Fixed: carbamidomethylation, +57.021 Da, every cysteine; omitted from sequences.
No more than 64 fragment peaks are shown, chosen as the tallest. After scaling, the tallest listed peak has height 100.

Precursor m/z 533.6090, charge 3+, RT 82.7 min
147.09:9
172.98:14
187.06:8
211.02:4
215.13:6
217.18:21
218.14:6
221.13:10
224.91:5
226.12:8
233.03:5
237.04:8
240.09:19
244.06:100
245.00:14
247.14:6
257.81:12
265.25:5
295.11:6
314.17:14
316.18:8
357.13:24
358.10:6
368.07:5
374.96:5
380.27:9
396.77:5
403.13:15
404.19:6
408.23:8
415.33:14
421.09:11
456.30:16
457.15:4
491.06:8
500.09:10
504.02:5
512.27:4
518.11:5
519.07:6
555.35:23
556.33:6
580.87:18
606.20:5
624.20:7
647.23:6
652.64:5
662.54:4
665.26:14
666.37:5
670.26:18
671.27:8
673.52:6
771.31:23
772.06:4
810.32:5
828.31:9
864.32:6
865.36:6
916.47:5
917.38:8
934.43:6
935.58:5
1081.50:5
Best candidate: EQYPFYTDVVIPK [99%]
Modifications: none; Molecular formula: C77H111N15O22; Theoretical neutral mass: 1597.8028 Da; Matched intensity: 56%; Backbone bonds with an ion: 9 of 12; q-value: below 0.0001; Organism: Filifactor alocis; Neutral mass: 1597.805 Da
Fragment annotation:
147.09 → y1
226.12 → y2-H2O
240.09 → b2-H2O
244.06 → y2
357.13 → y3
358.10 → y3 M+1
403.13 → b3-H2O
421.09 → b3
456.30 → y4 or b7-H2O++
500.09 → b4-H2O
518.11 → b4
555.35 → y5
556.33 → y5 M+1
580.87 → y10-H2O++
647.23 → b5-H2O
665.26 → b5
666.37 → b5 M+1
670.26 → y6
771.31 → y7
828.31 → b6
916.47 → y8-H2O
917.38 → y8-NH3
934.43 → y8
1081.50 → y9

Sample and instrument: The biological source of the sample is Filifactor alocis. Sample conditions: material: cells; medium: fastidious anaerobe agar; time: 3 days; extract: tryptic digest (PreOmics iST). The proteins were cleaved with trypsin. Fragmentation by HCD; spectra measured on Orbitrap Fusion. The fragment scans are low resolution (about ±0.5 m/z).